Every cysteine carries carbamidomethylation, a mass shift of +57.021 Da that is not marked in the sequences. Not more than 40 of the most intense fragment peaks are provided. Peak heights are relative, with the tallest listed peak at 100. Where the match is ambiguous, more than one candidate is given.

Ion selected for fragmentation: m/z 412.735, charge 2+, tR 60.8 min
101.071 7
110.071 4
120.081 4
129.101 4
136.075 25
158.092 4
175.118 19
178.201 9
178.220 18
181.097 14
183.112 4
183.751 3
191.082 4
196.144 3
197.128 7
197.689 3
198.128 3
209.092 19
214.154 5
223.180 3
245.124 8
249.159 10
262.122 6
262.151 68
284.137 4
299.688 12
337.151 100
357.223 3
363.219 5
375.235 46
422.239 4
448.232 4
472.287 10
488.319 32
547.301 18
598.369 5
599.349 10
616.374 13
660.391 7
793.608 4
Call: [Gln->pyro-Glu]-QPQLISR
Assignment confidence: very high
Mods: cyclisation to pyroglutamate on the N-terminus
Intensity explained: 69%
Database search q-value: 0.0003
Precursor neutral mass: 823.455 Da
Order taken from the database: none
Fragment matches: 175.118 = y1 | 262.151 = y2 | 375.235 = y3 | 488.319 = y4 | 616.374 = y5 | 357.223 = y6++ | 209.092 = b2 | 337.151 = b3 | 158.092 = y1-NH3 | 245.124 = y2-NH3 | 598.369 = y5-H2O | 599.349 = y5-NH3 | 299.688 = y5-H2O++ | 191.082 = b2-H2O | 181.097 = a2 | 101.071 = immonium Q

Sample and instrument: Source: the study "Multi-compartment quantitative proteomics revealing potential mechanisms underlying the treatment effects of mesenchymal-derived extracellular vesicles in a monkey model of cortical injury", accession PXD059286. The sample was obtained from Macaca mulatta. Sample conditions: material: depleted plasma; health: cortical injury of primary motor cortex; time: 14 days after injury (before second infusion). Peptides were generated by digestion with trypsin. MS/MS on Orbitrap Fusion Lumos, fragmentation by HCD.